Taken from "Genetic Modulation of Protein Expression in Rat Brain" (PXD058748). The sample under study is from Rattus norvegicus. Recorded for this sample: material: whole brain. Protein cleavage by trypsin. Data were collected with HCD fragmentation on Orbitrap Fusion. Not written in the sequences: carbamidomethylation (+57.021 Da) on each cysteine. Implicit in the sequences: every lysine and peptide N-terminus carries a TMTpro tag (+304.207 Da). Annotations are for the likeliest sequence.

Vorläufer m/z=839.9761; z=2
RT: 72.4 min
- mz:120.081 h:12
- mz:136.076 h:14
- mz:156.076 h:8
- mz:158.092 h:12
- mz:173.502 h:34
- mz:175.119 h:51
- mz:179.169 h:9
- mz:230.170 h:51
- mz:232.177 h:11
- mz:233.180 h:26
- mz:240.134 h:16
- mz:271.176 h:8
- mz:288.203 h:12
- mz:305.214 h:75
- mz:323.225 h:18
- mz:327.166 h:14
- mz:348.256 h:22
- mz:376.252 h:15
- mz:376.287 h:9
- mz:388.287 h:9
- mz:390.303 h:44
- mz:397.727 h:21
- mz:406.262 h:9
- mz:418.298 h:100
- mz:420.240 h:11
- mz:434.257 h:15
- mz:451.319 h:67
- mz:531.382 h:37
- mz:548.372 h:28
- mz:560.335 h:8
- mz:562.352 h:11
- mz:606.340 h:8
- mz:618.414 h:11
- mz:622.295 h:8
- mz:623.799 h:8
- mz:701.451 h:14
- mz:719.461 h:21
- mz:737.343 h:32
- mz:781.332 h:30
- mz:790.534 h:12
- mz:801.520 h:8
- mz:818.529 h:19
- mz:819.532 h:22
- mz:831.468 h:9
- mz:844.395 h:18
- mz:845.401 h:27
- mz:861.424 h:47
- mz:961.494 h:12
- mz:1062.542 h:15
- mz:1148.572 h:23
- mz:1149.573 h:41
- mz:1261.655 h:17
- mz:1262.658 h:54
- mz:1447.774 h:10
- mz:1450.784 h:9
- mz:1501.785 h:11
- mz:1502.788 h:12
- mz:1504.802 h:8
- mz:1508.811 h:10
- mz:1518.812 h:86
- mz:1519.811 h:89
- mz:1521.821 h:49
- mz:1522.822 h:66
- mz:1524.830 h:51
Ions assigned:
  175.119 y1
  288.203 y2
  622.295 y5
  861.424 y8
  1148.572 y11
  1261.655 y12
  418.298 b1
  531.382 b2
  618.414 b3
  719.461 b4
  818.529 b5
  158.092 y1-NH3
  271.176 y2-NH3
  844.395 y8-NH3
  701.451 b4-H2O
  390.303 a1
  790.534 a5
  831.468 precursor-NH3^2
  240.134 int PAA
  327.166 int PAAS
  305.214 whole tag
Likeliest peptide: LLSTVPAASSCLR [almost certain]
PTMs: only the fixed ones
Precursor mass error: -1.9 ppm
Matched intensity: 35%
Cleavages seen: 8 of 12
Neutral mass: 1677.938 Da
Order not shown by the fragments: P6-A8, S9-C11